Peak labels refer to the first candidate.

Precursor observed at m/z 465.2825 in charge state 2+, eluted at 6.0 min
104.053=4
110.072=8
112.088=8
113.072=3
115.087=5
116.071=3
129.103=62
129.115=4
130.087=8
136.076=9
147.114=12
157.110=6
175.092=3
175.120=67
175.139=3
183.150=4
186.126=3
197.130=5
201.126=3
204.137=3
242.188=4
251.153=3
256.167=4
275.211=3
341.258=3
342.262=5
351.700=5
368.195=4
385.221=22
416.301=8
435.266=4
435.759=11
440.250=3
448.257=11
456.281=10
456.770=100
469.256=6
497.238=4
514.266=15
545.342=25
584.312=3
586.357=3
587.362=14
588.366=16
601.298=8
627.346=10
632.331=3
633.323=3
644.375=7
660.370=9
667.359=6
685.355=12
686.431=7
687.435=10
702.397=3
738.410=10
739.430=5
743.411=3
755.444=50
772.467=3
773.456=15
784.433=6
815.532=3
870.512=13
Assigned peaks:
456.770 → precursor-NH3++
175.120 → y1
755.444 → b6
545.342 → y4
385.221 → b3
773.456 → y6
514.266 → b4
627.346 → b5
456.281 → precursor-H2O++
660.370 → y5
416.301 → y3
112.088 → imm(R-NH3)
157.110 → y1-H2O
368.195 → b3-NH3
497.238 → b4-NH3
242.188 → int(LK)
129.115 → a1
Proposed peptides:
#1 RIDELKR	confident, 99%
Modified residues: none | Elemental formula: C39H72N14O12 | Explained intensity: 52% | Backbone bonds with an ion: 6 of 6 | Protein: Uncharacterized protein (DEACI_1936, A0A8S0Y2X2) | Taxon: Acididesulfobacillus acetoxydans | Neutral mass: 928.550 Da | Residues the ladder does not order: none

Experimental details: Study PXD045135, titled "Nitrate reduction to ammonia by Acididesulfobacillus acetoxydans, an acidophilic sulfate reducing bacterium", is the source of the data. Sample: Acididesulfobacillus acetoxydans. Enzyme used for proteolysis: trypsin. Fragment spectra were generated by HCD and measured on Orbitrap Exploris 480.